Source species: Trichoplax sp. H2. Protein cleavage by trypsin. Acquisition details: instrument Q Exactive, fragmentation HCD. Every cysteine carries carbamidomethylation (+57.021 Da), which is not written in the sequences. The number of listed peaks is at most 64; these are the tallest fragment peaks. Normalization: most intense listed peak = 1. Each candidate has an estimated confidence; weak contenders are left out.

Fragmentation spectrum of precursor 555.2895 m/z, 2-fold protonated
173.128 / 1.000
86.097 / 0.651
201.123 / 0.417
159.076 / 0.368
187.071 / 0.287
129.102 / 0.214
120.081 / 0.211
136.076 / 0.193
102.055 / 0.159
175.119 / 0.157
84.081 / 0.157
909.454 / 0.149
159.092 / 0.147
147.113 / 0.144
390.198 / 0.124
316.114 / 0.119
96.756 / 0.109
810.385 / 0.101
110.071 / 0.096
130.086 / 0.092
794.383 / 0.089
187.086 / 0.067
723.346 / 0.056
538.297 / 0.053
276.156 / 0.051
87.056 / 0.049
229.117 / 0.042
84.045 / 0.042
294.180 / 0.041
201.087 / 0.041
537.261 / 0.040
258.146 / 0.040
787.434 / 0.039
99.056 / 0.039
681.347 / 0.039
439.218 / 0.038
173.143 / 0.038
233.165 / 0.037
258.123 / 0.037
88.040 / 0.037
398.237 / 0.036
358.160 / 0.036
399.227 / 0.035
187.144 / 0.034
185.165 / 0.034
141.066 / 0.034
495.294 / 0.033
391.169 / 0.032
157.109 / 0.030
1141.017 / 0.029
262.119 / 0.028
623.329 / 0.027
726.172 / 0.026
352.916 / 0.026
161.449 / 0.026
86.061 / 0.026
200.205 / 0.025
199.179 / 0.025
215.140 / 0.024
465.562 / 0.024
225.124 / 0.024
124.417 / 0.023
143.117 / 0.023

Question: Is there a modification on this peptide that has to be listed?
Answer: None.

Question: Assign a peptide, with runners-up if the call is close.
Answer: SLVEEIYEK, very high

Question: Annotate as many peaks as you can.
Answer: imm. E-H2O at 84.05, imm. K-NH3 at 84.08, imm. L/I at 86.10, imm. E at 102.06, y1-H2O at 129.10, y1-NH3 at 130.09, imm. Y at 136.08, y1 at 147.11, a2 at 173.13, b2 at 201.12, internal VE at 229.12, y2-H2O at 258.15, y2 at 276.16, internal VEE at 358.16, y3 at 439.22, y5 at 681.35, y6 at 810.39, y7 at 909.45

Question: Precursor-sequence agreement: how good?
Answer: Compared with the calculated m/z (555.2899), the error amounts to -0.7 ppm.

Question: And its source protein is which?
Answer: Ras-related protein Rab (TRIADDRAFT_58409, B3S210, Trichoplax adhaerens), residues 193 to 201.

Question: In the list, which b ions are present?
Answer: b2.